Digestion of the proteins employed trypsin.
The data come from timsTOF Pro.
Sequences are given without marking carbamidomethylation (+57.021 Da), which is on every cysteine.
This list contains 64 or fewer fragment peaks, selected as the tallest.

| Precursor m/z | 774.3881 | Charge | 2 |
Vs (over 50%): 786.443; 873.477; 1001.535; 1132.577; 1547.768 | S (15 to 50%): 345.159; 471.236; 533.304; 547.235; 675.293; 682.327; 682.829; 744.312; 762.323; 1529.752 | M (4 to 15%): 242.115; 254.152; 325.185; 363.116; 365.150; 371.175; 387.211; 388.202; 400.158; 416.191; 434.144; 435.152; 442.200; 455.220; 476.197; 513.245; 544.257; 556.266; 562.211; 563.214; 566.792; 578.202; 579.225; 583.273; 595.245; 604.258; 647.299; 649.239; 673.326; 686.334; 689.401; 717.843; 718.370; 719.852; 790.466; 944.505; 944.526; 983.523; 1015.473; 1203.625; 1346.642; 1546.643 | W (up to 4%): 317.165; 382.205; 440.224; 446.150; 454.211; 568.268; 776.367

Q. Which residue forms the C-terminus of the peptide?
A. Arginine, written R.

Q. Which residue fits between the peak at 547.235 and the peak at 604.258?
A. Gap of 57.023 observed, consistent with residue mass 57.021 for glycine (G).

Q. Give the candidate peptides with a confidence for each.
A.
- IACAMGASPGVTGTVR (prob. 0.99)

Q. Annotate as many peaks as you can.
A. internal SPG = 242.12; a3 = 317.17; b3 = 345.16; internal CAM = 363.12; a4 = 388.20; b4 = 416.19; y5 = 533.30; b5 = 547.24; y12++ = 566.79; b6 = 604.26; a7 = 647.30; y14-H2O++ = 673.33; b7 = 675.29; y14++ = 682.33; y14++ iso1 = 682.83; y7 = 689.40; y15++ = 717.84; b8-H2O = 744.31; b8 = 762.32; y8 = 786.44; y9 = 873.48; y10 = 944.53; y11-H2O = 983.52; y11 = 1001.54; b11 = 1015.47; y12 = 1132.58; y13 = 1203.63; parent = 1547.77

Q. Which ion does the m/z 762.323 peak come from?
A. The signal at m/z 762.323 corresponds to b8, namely the first 8 residues (IACAMGAS), charge 1+.

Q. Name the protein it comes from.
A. NADPH-dependent FMN reductase family protein (CCNA_01605, A0A0H3C714), residues 104 to 119.

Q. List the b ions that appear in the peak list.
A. b3, b4, b5, b6, b7, b8 and b11.